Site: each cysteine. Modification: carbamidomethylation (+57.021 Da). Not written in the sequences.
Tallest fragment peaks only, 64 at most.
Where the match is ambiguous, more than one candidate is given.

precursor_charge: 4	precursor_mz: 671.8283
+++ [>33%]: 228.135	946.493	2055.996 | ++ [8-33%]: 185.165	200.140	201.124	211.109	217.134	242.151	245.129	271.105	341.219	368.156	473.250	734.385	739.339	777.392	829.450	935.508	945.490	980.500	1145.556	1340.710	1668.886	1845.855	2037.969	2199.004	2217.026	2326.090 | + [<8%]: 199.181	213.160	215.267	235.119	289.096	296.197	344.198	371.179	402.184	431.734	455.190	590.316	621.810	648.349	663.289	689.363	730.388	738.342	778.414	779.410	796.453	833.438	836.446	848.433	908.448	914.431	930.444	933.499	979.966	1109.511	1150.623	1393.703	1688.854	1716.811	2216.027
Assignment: LNIQCPIECLRPDLLADAHSPHD (very strong, 99%)
Modifications: only the fixed ones; Chemical formula: C114H182N34O37S2; Monoisotopic mass: 2683.2847 Da; Bonds covered: 11 of 22; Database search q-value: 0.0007; Species: Danio rerio
Labelled peaks:
- a2, 200.140
- b2-NH3, 211.109
- b2, 228.135
- PH internal, 235.119
- IQ internal, 242.151
- y2, 271.105
- QC internal, 289.096
- b3, 341.219
- y3, 368.156
- CPI internal, 371.179
- IQC internal, 402.184
- y4, 455.190
- y6, 663.289
- y19(3+), 739.339
- y16-H2O(2+), 914.431
- b16-NH3(2+), 945.490
- y17(2+), 979.966
- y15, 1716.811
- y16, 1845.855
- y18-H2O, 2037.969
- y18, 2055.996
- y19-NH3, 2199.004
- y19, 2216.027
- y20-H2O, 2326.090

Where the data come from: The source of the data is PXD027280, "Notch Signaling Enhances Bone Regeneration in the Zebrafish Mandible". The sample under study is from Danio rerio. Sample details: material: regenerating mandible tissue. Proteins were subjected to digestion with trypsin. The peptides were measured on Q Exactive HF. Peaks come from MaxQuant's processed lists, in which most multiply charged fragments are given as 1+.